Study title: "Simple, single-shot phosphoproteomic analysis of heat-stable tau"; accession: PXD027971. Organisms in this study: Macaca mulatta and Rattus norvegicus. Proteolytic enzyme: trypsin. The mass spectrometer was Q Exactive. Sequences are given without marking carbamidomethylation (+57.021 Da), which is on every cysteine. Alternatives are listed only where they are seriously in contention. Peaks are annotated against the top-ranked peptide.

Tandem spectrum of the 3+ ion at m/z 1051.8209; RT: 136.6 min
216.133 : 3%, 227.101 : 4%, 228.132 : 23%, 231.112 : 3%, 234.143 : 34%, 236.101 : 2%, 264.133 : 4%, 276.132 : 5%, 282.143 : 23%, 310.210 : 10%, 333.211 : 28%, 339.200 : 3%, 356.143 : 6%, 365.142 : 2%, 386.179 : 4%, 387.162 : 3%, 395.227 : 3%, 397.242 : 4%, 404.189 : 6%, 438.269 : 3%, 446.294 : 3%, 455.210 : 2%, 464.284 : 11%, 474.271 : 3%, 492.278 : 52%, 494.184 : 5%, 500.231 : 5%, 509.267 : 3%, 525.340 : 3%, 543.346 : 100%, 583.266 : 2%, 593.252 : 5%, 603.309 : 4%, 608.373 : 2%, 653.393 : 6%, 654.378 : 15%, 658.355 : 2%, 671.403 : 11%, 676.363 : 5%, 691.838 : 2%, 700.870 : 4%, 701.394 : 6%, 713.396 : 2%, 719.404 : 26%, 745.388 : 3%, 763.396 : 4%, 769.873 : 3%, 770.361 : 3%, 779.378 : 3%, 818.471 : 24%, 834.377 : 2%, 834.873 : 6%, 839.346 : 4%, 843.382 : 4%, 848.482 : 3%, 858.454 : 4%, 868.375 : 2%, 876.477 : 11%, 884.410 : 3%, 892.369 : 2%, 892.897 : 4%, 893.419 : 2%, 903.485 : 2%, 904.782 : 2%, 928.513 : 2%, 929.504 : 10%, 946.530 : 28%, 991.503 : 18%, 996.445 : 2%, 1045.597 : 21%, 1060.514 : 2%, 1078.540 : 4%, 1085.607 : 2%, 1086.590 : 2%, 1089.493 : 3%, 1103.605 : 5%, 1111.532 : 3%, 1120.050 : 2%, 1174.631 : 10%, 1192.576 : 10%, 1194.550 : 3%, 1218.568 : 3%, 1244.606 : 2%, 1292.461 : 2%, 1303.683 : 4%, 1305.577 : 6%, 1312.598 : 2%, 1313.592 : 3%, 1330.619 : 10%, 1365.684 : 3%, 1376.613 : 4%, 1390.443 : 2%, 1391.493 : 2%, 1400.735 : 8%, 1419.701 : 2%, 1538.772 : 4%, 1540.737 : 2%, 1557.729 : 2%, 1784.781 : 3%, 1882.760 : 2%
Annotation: 216.133 -> y2-H2O, 227.101 -> PE internal, 228.132 -> b2, 234.143 -> y2, 264.133 -> PPS-H2O internal, 276.132 -> QF internal, 282.143 -> PPS internal, 310.210 -> PIV internal, 333.211 -> y3, 339.200 -> QPI internal, 356.143 -> PEE internal, 395.227 -> PSPL internal, 397.242 -> PIVS internal, 404.189 -> QFQ internal, 438.269 -> QPIV internal, 446.294 -> y4, 455.210 -> PEEV internal, 492.278 -> PPSPL internal, 500.231 -> PSSID internal, 509.267 -> b5, 525.340 -> y5-H2O, 543.346 -> y5, 583.266 -> PEEVQ internal, 653.393 -> y6-H2O, 654.378 -> y6-NH3, 671.403 -> y6, 700.870 -> y12++, 701.394 -> b7-H2O, 719.404 -> b7, 818.471 -> y7, 903.485 -> b9, 928.513 -> y8-H2O, 929.504 -> y8-NH3, 946.530 -> y8, 1045.597 -> y9, 1103.605 -> b11, 1174.631 -> y10, 1303.683 -> y11, 1400.735 -> y12, 1419.701 -> b14
Proposed peptide: VQPPSPLPSSIDSNS(ph)S(ph)PEEVQFQPIVSK
Est. probability: 75%
Alternative assignments: VQPPSPLPSSIDS(ph)NSS(ph)PEEVQFQPIVSK (prob. 15%)
Same sequence; the site is what is uncertain.
Measured neutral mass: 3152.441 Da